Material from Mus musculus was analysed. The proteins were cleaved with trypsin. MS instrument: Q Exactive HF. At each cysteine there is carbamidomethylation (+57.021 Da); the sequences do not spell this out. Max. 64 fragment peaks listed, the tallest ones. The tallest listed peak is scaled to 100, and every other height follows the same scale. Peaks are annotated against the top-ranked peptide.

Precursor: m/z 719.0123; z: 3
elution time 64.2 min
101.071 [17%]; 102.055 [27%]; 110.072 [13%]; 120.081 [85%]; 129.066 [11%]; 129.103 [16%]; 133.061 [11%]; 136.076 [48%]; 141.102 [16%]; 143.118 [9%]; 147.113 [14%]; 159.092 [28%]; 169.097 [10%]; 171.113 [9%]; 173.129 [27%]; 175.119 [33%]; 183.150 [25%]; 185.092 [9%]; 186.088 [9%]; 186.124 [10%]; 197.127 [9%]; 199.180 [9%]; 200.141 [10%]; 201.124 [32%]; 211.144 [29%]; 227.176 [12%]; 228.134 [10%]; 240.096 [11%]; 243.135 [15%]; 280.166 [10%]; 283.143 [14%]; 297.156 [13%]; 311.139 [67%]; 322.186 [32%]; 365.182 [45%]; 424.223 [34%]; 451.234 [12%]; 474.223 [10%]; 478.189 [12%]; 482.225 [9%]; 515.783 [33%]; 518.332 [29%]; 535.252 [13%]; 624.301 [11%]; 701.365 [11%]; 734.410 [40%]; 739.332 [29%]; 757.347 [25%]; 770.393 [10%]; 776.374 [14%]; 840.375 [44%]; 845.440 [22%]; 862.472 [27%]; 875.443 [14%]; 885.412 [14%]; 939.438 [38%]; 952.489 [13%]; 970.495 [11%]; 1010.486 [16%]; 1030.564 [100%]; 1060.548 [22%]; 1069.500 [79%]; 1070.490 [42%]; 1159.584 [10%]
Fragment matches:
- 101.07: a1
- 102.06: imm E
- 120.08: imm F
- 129.10: y1-H2O
- 147.11: y1
- 159.09: y3-H2O(2+)
- 478.19: b4
- 482.23: y4
- 535.25: y5-H2O
- 624.30: y6
- 739.33: y7
- 757.35: b7-H2O
- 776.37: y8-CH4SO
- 840.38: y8
- 875.44: y9-CH4SO
- 939.44: y9
- 1010.49: y10
Peptide call: QDSFPISLEQAVTDAAM[+15.9949]TSK [0.90]
Mods: oxidation on M17
Elemental formula: C91H147N23O35S
Monoisotopic mass: 2154.0151 Da
Error: +0.0 ppm
Intensity explained: 28%
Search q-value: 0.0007
Protein's organism: Mus musculus
Neutral mass: 2154.015 Da